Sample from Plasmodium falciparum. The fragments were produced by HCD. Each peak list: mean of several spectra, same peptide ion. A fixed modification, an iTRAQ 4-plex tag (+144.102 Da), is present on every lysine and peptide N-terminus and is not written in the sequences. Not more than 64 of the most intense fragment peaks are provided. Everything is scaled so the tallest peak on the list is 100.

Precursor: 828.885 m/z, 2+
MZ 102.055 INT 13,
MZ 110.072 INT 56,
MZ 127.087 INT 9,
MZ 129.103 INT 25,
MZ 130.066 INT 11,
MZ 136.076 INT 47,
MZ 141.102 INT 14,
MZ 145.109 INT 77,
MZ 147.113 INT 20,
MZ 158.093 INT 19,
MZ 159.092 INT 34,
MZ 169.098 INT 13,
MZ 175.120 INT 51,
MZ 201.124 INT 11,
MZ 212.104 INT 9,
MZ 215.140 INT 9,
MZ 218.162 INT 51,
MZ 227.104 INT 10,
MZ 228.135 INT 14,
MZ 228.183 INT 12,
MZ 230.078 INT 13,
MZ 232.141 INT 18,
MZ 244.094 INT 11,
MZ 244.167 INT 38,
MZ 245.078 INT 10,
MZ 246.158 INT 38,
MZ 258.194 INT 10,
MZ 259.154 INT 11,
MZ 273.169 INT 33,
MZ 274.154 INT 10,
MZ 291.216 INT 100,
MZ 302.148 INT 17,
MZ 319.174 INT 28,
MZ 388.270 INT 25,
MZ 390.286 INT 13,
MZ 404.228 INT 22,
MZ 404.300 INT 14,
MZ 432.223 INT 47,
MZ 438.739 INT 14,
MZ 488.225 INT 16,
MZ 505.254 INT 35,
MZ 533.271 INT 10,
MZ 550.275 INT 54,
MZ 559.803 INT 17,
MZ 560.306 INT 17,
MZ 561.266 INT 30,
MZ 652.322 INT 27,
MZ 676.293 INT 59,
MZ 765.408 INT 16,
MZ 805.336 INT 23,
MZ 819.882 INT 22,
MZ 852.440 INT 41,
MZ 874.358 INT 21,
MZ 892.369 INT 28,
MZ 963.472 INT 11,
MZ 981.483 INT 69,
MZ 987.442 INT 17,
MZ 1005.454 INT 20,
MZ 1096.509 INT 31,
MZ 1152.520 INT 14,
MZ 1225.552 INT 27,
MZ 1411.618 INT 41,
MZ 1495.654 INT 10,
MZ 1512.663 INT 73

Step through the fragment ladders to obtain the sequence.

The neutral mass is 1655.755 Da for the 2+ precursor at m/z 828.885.

We read the y series from the C-terminus, starting from water plus a proton (19.018):
y1 175.120: +156.102 = R
y2 232.141: +57.021 = G
y3 319.174: +87.033 = S
y4 505.254: +186.080 = W
y5 652.322: +147.068 = F
y6 765.408: +113.086 = L/I
y7 852.440: +87.032 = S
y8 981.483: +129.043 = E
y9 1096.509: +115.026 = D
y10 1225.552: +129.043 = E
y 1411.618: +186.066 = possibly W, or A + D, or E + G (order not shown)
Step from the last y ion to MH+: 245.14 = T with the terminal +144.10

b ladder (N-terminus first), start = proton (1.007):
b1 246.158: +245.151 = T with the terminal +144.10
b 432.223: +186.065 = possibly W, or A + D, or E + G (order not shown)
b 561.266: +129.043 = E
b 676.293: +115.027 = D
b 805.336: +129.043 = E
b 892.369: +87.033 = S
b 1005.454: +113.085 = L/I
b 1152.520: +147.066 = F

The steps fix T<186.065>EDESLFWSGR, where a mass stands for residues that they leave open. Leu and Ile weigh the same, so both are written L.

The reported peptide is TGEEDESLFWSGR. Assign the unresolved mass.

The gap of 186.065 is GE, calculated 186.064.
The peptide's calculated mass is 1655.755 Da.

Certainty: 99%
Explained peaks:
- immonium E, 102.055
- tag ion, 145.109
- y1-NH3, 158.093
- immonium W, 159.092
- y1, 175.120
- int. SL, 201.124
- a1, 218.162
- y2, 232.141
- int. ED, 245.078
- b1, 246.158
- y3-NH3, 302.148
- y3, 319.174
- a3, 404.228
- b3, 432.223
- y4-NH3, 488.225
- y4, 505.254
- a4, 533.271
- b4, 561.266
- y5, 652.322
- b5, 676.293
- y6, 765.408
- b6, 805.336
- parent-H2O 2+, 819.882
- y7, 852.440
- b7-H2O, 874.358
- b7, 892.369
- y8-H2O, 963.472
- y8, 981.483
- b8-H2O, 987.442
- b8, 1005.454
- y9, 1096.509
- b9, 1152.520
- y10, 1225.552
- y12, 1411.618